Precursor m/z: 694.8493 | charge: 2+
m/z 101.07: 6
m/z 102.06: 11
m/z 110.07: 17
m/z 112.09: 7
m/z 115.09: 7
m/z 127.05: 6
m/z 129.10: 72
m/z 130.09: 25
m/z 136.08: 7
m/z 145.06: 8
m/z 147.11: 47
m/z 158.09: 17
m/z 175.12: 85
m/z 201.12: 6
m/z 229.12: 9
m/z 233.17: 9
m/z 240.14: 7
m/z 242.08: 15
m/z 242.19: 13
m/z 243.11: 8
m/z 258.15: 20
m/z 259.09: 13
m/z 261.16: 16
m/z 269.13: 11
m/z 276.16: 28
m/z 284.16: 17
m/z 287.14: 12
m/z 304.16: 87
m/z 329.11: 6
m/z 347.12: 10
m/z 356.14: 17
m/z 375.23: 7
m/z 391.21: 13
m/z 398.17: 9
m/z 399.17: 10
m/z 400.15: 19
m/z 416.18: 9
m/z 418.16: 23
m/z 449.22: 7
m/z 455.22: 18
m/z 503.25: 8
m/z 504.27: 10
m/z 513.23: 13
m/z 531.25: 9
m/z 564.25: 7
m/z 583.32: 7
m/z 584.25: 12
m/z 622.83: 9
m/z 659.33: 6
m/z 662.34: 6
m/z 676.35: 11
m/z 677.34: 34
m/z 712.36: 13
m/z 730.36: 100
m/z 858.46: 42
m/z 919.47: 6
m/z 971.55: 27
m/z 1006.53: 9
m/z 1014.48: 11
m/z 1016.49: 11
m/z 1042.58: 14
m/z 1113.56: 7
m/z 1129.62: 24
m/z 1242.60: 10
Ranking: {"GSDSALKPEEVEK": "99%"}
Precursor mass error: +0.7 ppm; Bonds covered: 10 of 12; From protein: Phosphate-binding protein (pstS1, A0ABY3Z5U7); Location: 108-120; Observed mass: 1387.684 Da; Specificity: one end was not made by the enzyme; Stretches of unproven order: G1-S2, P8-E9
Ion assignments: y6+ = 730.36, y1-H2O+ = 129.10, y1+ = 147.11, y7+ = 858.46, y2+ = 276.16, y8+ = 971.55, y1-NH3+ = 130.09, y10+ = 1129.62, b5+ = 418.16, y2-H2O+ = 258.15, b5-H2O+ = 400.15, int(PEEV) = 455.22, b3-H2O+ = 242.08, y9+ = 1042.58, y6-H2O+ = 712.36, int(LK) = 242.19, b6-H2O+ = 513.23, b10+ = 1014.48, Imm-E = 102.06, b4+ = 347.12, b12+ = 1242.60, y4+ = 504.27, b6+ = 531.25, int(EV) = 229.12, y11++ = 622.83, a6+ = 503.25, b2+ = 145.06, y3+ = 375.23, b11+ = 1113.56, b2-H2O+ = 127.05, b7+ = 659.33, b4-H2O+ = 329.11, int(EV-CO) = 201.12

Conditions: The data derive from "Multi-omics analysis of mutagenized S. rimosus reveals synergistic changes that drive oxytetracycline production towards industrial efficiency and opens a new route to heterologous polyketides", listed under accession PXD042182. Sample organism: Streptomyces rimosus subsp. rimosus. Proteins were subjected to digestion with trypsin. The instrument in this experiment was Q Exactive HF. Multiply charged fragments may be listed at their singly charged m/z, since the data were charge-deconvoluted.